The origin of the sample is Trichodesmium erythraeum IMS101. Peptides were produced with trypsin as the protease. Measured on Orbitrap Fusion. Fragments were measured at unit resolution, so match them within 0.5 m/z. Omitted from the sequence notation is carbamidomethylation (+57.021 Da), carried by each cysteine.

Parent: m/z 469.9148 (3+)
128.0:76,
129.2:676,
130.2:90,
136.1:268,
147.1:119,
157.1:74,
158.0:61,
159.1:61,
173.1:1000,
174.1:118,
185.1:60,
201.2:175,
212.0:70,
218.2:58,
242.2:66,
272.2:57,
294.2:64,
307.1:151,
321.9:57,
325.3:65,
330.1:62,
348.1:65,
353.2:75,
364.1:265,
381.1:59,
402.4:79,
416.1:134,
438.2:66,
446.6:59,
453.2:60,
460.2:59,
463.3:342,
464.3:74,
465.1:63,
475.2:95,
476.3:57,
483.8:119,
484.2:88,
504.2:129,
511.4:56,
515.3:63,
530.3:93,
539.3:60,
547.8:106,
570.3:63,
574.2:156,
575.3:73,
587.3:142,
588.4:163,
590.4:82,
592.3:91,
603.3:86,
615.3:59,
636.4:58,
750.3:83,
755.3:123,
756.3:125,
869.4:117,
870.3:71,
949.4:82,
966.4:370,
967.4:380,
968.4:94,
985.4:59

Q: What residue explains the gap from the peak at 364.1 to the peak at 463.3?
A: The distance between the peaks is 99.2, which fits the residue mass of valine (V), 99.1.

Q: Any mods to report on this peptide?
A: No.

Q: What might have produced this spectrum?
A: SILKPNYEVGCK
Probability correct: 99%

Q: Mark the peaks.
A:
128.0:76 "n/a",
129.2:676 "y1-H2O",
130.2:90 "n/a",
136.1:268 "immonium Y",
147.1:119 "y1",
157.1:74 "n/a",
158.0:61 "n/a",
159.1:61 "n/a",
173.1:1000 "a2",
174.1:118 "n/a",
185.1:60 "n/a",
201.2:175 "b2",
212.0:70 "n/a",
218.2:58 "n/a",
242.2:66 "n/a",
272.2:57 "n/a",
294.2:64 "n/a",
307.1:151 "y2",
321.9:57 "n/a",
325.3:65 "n/a",
330.1:62 "n/a",
348.1:65 "n/a",
353.2:75 "n/a",
364.1:265 "y3",
381.1:59 "n/a",
402.4:79 "n/a",
416.1:134 "n/a",
438.2:66 "n/a",
446.6:59 "n/a",
453.2:60 "n/a",
460.2:59 "n/a",
463.3:342 "y4",
464.3:74 "y4 iso1",
465.1:63 "n/a",
475.2:95 "n/a",
476.3:57 "n/a",
483.8:119 "y8++",
484.2:88 "n/a",
504.2:129 "n/a",
511.4:56 "a5",
515.3:63 "n/a",
530.3:93 "n/a",
539.3:60 "n/a",
547.8:106 "y9++",
570.3:63 "n/a",
574.2:156 "y5-H2O",
575.3:73 "n/a",
587.3:142 "n/a",
588.4:163 "n/a",
590.4:82 "n/a",
592.3:91 "y5",
603.3:86 "n/a",
615.3:59 "n/a",
636.4:58 "b6-NH3",
750.3:83 "n/a",
755.3:123 "y6",
756.3:125 "n/a",
869.4:117 "y7",
870.3:71 "y7 iso1",
949.4:82 "y8-NH3",
966.4:370 "y8",
967.4:380 "n/a",
968.4:94 "n/a",
985.4:59 "n/a"